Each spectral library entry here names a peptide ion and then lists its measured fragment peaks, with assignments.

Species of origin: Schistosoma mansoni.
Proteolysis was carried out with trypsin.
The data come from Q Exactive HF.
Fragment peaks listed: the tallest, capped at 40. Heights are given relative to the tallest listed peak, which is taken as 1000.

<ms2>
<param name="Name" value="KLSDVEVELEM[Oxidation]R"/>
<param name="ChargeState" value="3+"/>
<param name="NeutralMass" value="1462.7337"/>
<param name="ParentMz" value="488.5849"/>
<mz>102.054 110.071 120.081 129.102 130.086 136.075 147.113 175.119 183.149 199.180 201.123 211.144 258.156 276.133 310.175 322.154 343.208 387.198 393.013 393.060 409.243 444.246 451.197 458.235 500.282 525.303 543.314 564.279 611.315 629.323 630.281 652.329 672.355 675.312 693.321 701.319 728.393 749.435 765.414 862.458</mz>
<intensity>331 147 1000 376 171 281 294 169 273 159 117 80 125 122 121 99 77 156 78 83 76 99 119 107 342 73 173 150 77 397 340 182 291 71 75 369 190 137 368 247</intensity>
<label>"imm(E)" "" "" "" "" "" "" "y1" "" "" "" "" "y2-CH4SO" "" "" "y2" "" "y3-CH4SO" "" "" "" "b4" "y3" "" "y4-CH4SO" "b5-H2O" "b5" "y4" "" "y5-CH4SO" "" "" "b6" "y5-H2O" "y5" "" "y6-CH4SO" "" "" ""</label>
</ms2>
Estimated probability: 99%